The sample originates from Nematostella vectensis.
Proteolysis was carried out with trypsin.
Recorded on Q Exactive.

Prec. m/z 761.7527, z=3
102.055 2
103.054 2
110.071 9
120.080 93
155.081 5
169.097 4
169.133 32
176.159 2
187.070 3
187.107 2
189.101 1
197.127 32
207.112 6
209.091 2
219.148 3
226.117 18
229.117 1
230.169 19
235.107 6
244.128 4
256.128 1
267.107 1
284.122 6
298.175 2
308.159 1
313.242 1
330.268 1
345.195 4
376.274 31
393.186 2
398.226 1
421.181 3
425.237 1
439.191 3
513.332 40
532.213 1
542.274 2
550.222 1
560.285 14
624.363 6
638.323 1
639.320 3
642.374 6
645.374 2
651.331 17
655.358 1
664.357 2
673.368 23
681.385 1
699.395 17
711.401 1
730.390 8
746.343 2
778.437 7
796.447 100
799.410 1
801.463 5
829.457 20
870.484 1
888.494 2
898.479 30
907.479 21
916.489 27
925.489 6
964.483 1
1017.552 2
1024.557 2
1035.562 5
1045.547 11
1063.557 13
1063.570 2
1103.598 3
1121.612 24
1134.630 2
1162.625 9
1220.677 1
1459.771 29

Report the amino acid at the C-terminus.
Lysine, K.

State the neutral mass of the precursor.
2282.236 Da, the result of (m/z minus 1.00728) times 3.

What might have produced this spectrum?
1. [TMT6plex]-DNTLGVSFVPVEPGEHK[TMT6plex] (prob. 99%)

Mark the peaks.
y1 at 376.27; y2 at 513.33; y3 at 642.37; y4 at 699.40; y5 at 796.45; y6 at 925.49; y7 at 1024.56; y8 at 1121.61; y9 at 1220.68; b1 at 345.20; b3 at 560.29; b4 at 673.37; b5 at 730.39; b6 at 829.46; b7 at 916.49; b8 at 1063.56; b9 at 1162.63; y3-H2O at 624.36; y4-H2O at 681.39; y5-H2O at 778.44; y6-H2O at 907.48; y8-H2O at 1103.60; b3-H2O at 542.27; b4-H2O at 655.36; b7-H2O at 898.48; b8-H2O at 1045.55; a4 at 645.37; a6 at 801.46; a7 at 888.49; a8 at 1035.56; a9 at 1134.63; internal PG at 155.08; internal VS-H2O at 169.10; internal VP-CO at 169.13; internal GE at 187.07; internal VS at 187.11; internal VP at 197.13; internal SF-CO at 207.11; internal GVS-H2O at 226.12; internal VE at 229.12; internal SF at 235.11; internal GVS at 244.13; internal EH at 267.11; internal EPG at 284.12; internal PGEH at 421.18; internal VPVE at 425.24; imm(E) at 102.06; imm(H) at 110.07; imm(F) at 120.08; intact tag at 230.17